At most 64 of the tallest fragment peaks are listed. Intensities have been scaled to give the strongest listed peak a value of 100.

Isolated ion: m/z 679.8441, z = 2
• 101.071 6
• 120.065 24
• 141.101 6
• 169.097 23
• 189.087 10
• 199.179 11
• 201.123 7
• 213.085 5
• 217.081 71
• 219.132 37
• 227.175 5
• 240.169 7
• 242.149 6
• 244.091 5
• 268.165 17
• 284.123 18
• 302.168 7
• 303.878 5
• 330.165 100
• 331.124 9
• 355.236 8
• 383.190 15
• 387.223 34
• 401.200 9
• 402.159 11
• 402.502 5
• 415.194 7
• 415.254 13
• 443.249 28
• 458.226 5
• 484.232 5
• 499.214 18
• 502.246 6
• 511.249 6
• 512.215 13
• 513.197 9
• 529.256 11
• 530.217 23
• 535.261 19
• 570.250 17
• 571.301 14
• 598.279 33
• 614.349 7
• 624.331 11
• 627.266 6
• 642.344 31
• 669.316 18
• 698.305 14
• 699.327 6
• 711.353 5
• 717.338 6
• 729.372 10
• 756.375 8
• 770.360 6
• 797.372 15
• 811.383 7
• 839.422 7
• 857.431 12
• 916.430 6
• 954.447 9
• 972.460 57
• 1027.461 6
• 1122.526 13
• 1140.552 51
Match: SELIQASQDPAVT
Confidence: 99%
Alternative assignments: none found
Modifications: none
Chemical formula: C57H95N15O23
Error: +0.8 ppm
Intensity explained: 74%
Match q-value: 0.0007
Termini: one end was not made by the enzyme
Matched peaks: 120.065 y1, 219.132 y2, 387.223 y4, 502.246 y5, 717.338 y7, 916.430 y9, 217.081 b2, 330.165 b3, 443.249 b4, 571.301 b5, 642.344 b6, 729.372 b7, 857.431 b8, 972.460 b9, 1140.552 b11, 201.123 y2-H2O, 484.232 y5-H2O, 699.327 y7-H2O, 770.360 y8-H2O, 624.331 b6-H2O, 839.422 b8-H2O, 954.447 b9-H2O, 1122.526 b11-H2O, 189.087 a2, 302.168 a3, 415.254 a4, 614.349 a6, 141.101 internal PA-CO, 169.097 internal PA, 199.179 internal LI-CO, 213.085 internal DP, 227.175 internal LI, 242.149 internal IQ, 244.091 internal QD, 268.165 internal PAV, 284.123 internal DPA, 331.124 internal SQD, 355.236 internal LIQ, 383.190 internal DPAV, 402.159 internal ASQD, 415.194 internal QASQ, 101.071 immonium Q

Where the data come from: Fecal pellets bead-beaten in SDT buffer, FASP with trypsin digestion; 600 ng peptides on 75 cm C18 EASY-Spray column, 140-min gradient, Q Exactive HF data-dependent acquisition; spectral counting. Recorded for this sample: strain: C57BL/6J; material: feces; treatment: 20% casein protein diet. The digest was prepared with trypsin. The peptide ions were fragmented by HCD; the mass spectrometer was Q Exactive HF.